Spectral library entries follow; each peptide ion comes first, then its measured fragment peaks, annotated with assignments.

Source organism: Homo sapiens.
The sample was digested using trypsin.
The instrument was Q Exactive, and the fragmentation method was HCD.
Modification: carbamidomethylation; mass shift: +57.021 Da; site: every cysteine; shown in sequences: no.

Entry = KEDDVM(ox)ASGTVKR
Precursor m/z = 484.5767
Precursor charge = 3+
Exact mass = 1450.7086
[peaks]
560.350,100 y5;
587.265,100 b5;
647.381,99 y6;
129.102,96;
718.418,93 y7;
175.119,46 y1;
367.654,32 b6²⁺;
488.197,29 b4;
110.071,27;
457.568,24;
488.281,23;
503.329,22 y4;
734.300,22 b6;
463.243,21 precursor-CH4SO³⁺;
246.156,20;
324.195,19 y6²⁺;
147.112,19;
670.302,19 b6-CH4SO;
570.238,19 b5-NH3;
196.144,18;
744.435,18;
616.375,18;
402.281,18 y3;
801.454,17 y8-CH4SO;
130.086,16;
218.150,15;
629.371,15 y6-H2O;
700.409,14 y7-H2O;
240.134,14 b2-H2O;
630.311,13;
559.271,13 a5;
565.792,13 y11-CH4SO²⁺;
224.139,12;
865.451,12 y8;
117.066,12 internal-SG-CO;
621.308,12;
223.107,12;
145.060,12 internal-SG;
471.170,11 b4-NH3;
303.213,11 y2;
451.563,11;
805.336,11 b7;
466.219,11;
653.372,11;
375.198,11;
478.901,11 precursor-NH3³⁺;
546.301,11;
280.678,10 y5²⁺;
470.186,10 b4-H2O;
442.191,10;
569.256,9 b5-H2O;
359.162,9;
495.777,9;
475.774,9;
766.453,9;
244.165,9;
359.713,9 y7²⁺;
476.267,8;
373.171,8 b3;
457.238,8;
360.103,8 internal-EDD;
433.232,7 y8²⁺;
258.144,7 b2;
597.790,7 y11²⁺
Chance of being right: 99%

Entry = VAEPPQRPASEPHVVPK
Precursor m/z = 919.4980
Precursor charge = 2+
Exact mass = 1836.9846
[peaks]
673.375,100;
1164.742,94;
698.849,80 b13²⁺;
748.383,64 b14²⁺;
797.917,59 b15²⁺;
1162.581,31 b11;
769.922,27 y14²⁺;
244.165,26 y2;
734.386,23;
684.852,21;
648.344,20;
1594.828,16 b15;
343.233,15 y3;
598.810,14;
1495.761,13 b14;
549.276,11;
676.411,9 y6;
1036.647,7;
1396.693,7 b13;
783.920,7;
129.102,6 y1-H2O;
433.255,6 internal-PHVV;
235.118,6 internal-PH;
535.279,6;
1467.767,6 a14;
1295.683,5;
226.154,5 y2-H2O;
1566.834,5 a15;
171.112,5 b2;
863.433,4;
1259.632,4 b12;
761.411,4 y14-NH3²⁺;
442.301,4 y4;
129.412,4;
147.112,3 y1;
110.071,3 imm. H;
175.118,3;
102.164,3;
910.496,3 precursor-H2O²⁺;
584.812,3;
1196.617,3;
630.319,3 b12²⁺;
778.416,3 b7;
207.124,3 internal-PH-CO;
334.187,3 internal-PHV;
329.160,2;
102.219,2;
1134.587,2 a11;
1147.719,2;
129.524,2;
1097.543,2;
300.155,2 b3;
755.331,2;
480.747,2;
634.345,2;
364.196,2;
739.380,2 b14-H2O²⁺;
613.797,2;
1060.578,2 y10;
609.331,2;
649.317,2;
788.912,2 b15-H2O²⁺;
1033.540,2 b10;
1119.564,2
Chance of being right: 99%

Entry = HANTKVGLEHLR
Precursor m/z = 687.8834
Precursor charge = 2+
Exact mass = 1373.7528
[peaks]
1166.660,100 y10;
209.103,90 b2;
823.475,64 y7;
724.407,60 y6;
110.071,55 imm. H;
1052.618,34 y9;
951.571,33 y8;
1237.697,32 y11;
678.876,32 precursor-H2O²⁺;
181.108,32 a2;
305.135,27 b3-H2O;
619.352,24 y11²⁺;
175.119,23 y1;
129.102,20;
623.312,20;
1149.633,18 y10-NH3;
425.261,15 y3;
633.345,13 b6-H2O;
552.287,13 b5;
323.146,12 b3;
670.364,11;
583.834,10 y10²⁺;
424.193,9 b4;
411.245,9;
406.182,8 b4-H2O;
208.119,7;
462.217,7;
651.354,7 b6;
554.303,7 y4;
1248.663,7;
667.383,6 y5;
950.498,6 b9;
244.165,6;
644.343,6;
1200.640,6 b11;
461.233,5;
1148.655,5 y10-H2O;
580.345,5;
276.155,4;
147.112,4;
230.149,4 internal-TK;
1220.666,4 y11-NH3;
534.277,4 b5-H2O;
129.626,4;
610.347,4 y11-H2O²⁺;
992.551,4;
288.202,4 y2;
806.448,4 y7-NH3;
514.296,3;
661.856,3;
821.462,3 b8;
669.394,3;
707.380,3 y6-NH3;
574.333,3;
164.081,3;
669.873,3;
258.144,3;
138.066,3;
227.175,3;
542.282,3;
1034.606,3 y9-H2O;
186.087,3 internal-AN;
218.149,2;
1087.559,2 b10
Chance of being right: 99%